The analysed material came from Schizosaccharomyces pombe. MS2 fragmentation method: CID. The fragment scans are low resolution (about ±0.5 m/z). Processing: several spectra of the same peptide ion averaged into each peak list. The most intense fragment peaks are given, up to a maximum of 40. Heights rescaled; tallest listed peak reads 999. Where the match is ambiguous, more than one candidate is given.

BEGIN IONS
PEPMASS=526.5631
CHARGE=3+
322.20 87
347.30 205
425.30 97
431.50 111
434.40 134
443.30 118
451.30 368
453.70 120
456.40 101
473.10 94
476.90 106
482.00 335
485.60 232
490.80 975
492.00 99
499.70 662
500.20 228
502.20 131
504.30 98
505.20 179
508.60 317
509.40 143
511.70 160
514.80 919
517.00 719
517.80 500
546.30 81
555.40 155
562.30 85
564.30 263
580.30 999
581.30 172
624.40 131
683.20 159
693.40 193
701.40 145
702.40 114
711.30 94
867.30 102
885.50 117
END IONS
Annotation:
322.20: y2
451.30: y3
580.30: y4
693.40: y5
867.30: y7
711.30: b6
885.50: b8
443.30: b8(2+)
499.70: b9(2+)
564.30: b10(2+)
562.30: y4-18
490.80: b9-18(2+)
555.40: b10-18(2+)
347.30: y5(2+) or b6-18(2+)
434.40: y7(2+) or b8-18(2+)
581.30: y4+i
Suggested sequence: SEHELDSSLEEM(+15.99)R
Confidence: 99%
Modified residues: oxidation on M12
Chemical formula: C62H100N18O28S
Calculated mass: 1576.6675 Da
Explained intensity: 47%
Bond coverage: 5 of 12
Protein match: GTPase activating protein Gyp51 (gyp51, Q10496)
Order not shown by the fragments: S1-D6, M12-R13